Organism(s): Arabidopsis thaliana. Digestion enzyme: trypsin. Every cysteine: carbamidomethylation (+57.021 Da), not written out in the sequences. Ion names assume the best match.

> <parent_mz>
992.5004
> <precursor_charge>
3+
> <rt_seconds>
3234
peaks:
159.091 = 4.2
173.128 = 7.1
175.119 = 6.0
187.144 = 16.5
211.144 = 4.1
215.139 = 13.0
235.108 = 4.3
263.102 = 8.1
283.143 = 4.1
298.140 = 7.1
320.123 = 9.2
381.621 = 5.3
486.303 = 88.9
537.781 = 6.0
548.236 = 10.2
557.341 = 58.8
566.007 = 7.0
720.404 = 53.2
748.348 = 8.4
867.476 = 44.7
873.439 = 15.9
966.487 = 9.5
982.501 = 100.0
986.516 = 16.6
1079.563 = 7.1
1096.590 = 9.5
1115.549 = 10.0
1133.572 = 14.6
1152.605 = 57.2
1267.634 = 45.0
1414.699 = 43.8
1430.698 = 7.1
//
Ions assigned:
| m/z | ion |
|---|---|
| 175.119 | y1 +R |
| 486.303 | y4 +PIT |
| 557.341 | y5 +A |
| 720.404 | y6 +Y |
| 867.476 | y7 +F |
| 982.501 | y8 +D |
| 1152.605 | y10 +GI |
| 1267.634 | y11 +D |
| 1414.699 | y12 +F |
| 215.139 | b2 +TL |
| 1133.572 | b11 |
| 873.439 | b9-H2O |
| 1115.549 | b11-H2O |
| 1430.698 | b14-H2O |
| 187.144 | a2 |
| 211.144 | internal-PI |
| 235.108 | internal-YA |
| 263.102 | internal-FD |
| 320.123 | internal-FDG |
Possible peptides:
  TLSSTAQTTIEIDSLFDGIDFYAPITR - fairly confident, 90%
Mass error: -0.6 ppm
Backbone bonds with an ion: 11 of 26
Source protein: Heat shock 70 kDa protein 3 (HSP70-3, O65719)
Location: 279-305
Species: Arabidopsis thaliana
Precursor neutral mass: 2974.479 Da